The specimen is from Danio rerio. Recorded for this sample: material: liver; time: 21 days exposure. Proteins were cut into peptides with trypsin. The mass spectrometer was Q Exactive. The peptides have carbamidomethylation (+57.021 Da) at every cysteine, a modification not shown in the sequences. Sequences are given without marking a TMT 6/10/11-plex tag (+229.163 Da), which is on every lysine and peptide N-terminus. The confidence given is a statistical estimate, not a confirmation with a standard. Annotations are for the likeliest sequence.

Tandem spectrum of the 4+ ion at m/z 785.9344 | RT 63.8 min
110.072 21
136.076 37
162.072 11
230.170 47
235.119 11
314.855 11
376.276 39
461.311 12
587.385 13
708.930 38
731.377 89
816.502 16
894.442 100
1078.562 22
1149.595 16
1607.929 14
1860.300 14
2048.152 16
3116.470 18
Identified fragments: 376.276 (y1); 816.502 (y5); 587.385 (y6++); 708.930 (y9++); 731.377 (b5); 894.442 (b6); 1078.562 (b8); 1149.595 (b9); 235.119 (internal PH); 110.072 (Imm-H); 136.076 (Imm-Y); 230.170 (cleaved tag)
Peptide candidates:
#1 ESGLDYIAAMPPHIAGDKPLTEK [probable]
Modified residues: only the fixed ones
Chemical formula: C133[13C]12H233N30[15N]3O41S
Monoisotopic mass: 3139.7196 Da
Mass error: -3.5 ppm
Bonds covered: 8 of 22
Protein match: Flavin reductase (NADPH) (blvrb, A0A8M1N0W6)
Protein positions: 142-164
Taxon: Danio rerio
Stretches of unproven order: E1-D5, I7-A8, M10-I14, A15-D17, P19-E22